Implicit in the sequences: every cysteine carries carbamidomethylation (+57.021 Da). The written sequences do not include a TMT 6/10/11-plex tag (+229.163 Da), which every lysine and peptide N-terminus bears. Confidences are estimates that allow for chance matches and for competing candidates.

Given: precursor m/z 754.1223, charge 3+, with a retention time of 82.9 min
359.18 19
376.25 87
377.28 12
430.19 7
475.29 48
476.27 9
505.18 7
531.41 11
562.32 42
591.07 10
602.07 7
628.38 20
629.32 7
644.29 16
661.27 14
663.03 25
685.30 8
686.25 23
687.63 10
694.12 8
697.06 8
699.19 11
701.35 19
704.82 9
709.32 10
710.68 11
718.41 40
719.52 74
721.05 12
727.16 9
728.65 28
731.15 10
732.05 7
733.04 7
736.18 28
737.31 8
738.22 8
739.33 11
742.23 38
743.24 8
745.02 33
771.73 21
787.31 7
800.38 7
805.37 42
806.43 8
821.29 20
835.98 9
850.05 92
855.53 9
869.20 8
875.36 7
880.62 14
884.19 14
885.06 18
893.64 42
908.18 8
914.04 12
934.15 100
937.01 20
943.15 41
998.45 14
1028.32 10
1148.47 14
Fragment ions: 376.25 is y1, 475.29 is y2, 562.32 is y3, 661.27 is y4, 718.41 is y5, 805.37 is y6, 430.19 is b2, 644.29 is b4, 701.35 is b5, 998.45 is b8, 628.38 is b11^2, 728.65 is b13^2, 850.05 is b16^2, 893.64 is b17^2, 943.15 is b18^2, 359.18 is y1-17, 787.31 is y6-18, 663.03 is b12-18^2, 719.52 is b13-18^2, 934.15 is b18-18^2, 377.28 is y1 13C, 476.27 is y2 13C, 806.43 is y6 13C
Leading candidate: SLTLGPSLSLGSISGVSVK
Posterior probability: 99%
Molecular formula: C95[13C]8H180N22[15N]2O31
Bonds covered: 11 of 18
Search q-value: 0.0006
Species: Homo sapiens
Precursor neutral mass: 2259.345 Da

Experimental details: The sample under study is from Homo sapiens. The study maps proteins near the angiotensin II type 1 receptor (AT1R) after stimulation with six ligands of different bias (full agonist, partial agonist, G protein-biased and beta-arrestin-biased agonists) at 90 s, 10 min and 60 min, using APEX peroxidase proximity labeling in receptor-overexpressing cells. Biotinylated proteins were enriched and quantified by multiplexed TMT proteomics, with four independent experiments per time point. Sample conditions: material: cells (streptavidin-enriched proximity-labeled proteins); genotype: doxycycline-inducible AT1R-APEX overexpression; extract: biotin-streptavidin enrichment; method: TMT multiplexed labeling, Orbitrap. For digestion, trypsin was used. Note that fragmentation was by CID. Fragment masses are of low resolution, good to about 0.5 m/z.